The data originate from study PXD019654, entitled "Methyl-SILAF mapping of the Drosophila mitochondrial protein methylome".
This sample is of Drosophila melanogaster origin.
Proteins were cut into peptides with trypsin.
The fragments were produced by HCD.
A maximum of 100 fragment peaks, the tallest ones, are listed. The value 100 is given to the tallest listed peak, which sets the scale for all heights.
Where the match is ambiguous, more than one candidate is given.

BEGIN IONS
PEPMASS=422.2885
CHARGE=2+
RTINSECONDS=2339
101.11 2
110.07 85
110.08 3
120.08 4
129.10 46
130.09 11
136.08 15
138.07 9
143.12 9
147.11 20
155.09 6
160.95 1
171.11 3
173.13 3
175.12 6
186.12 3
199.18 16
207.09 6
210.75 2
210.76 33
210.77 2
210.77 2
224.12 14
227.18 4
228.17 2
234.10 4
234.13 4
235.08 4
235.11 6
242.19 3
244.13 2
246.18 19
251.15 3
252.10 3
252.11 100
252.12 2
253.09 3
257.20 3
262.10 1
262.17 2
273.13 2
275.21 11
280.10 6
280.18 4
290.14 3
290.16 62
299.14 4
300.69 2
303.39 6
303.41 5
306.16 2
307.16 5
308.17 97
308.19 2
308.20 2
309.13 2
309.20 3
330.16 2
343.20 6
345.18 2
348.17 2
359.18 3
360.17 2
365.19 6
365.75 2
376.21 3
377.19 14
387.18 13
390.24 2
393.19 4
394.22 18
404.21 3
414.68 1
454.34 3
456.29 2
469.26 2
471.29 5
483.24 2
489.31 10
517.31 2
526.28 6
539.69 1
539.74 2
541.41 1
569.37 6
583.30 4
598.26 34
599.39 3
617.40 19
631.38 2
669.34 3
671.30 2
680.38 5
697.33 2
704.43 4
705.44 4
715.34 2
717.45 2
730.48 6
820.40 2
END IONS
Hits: {"LLKVDKK": "90%"}
Molecular formula: C39H74N10O10
Mass error: +4.2 ppm
Explained intensity: 19%
Backbone bonds with an ion: 6 of 6
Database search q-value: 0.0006
Protein's organism: Drosophila melanogaster
Peak assignments: 101.11: immonium K, 129.10: y1-H2O+, 130.09: y1-NH3+, 147.11: y1+, 199.18: a2+, 227.18: b2+, 257.20: y2-H2O+, 275.21: y2+, 300.69: y5-NH3++, 309.20: y5++, 365.75: y6++, 390.24: y3+, 454.34: b4+, 471.29: y4-H2O+, 489.31: y4+, 569.37: b5+, 599.39: y5-H2O+, 617.40: y5+, 730.48: y6+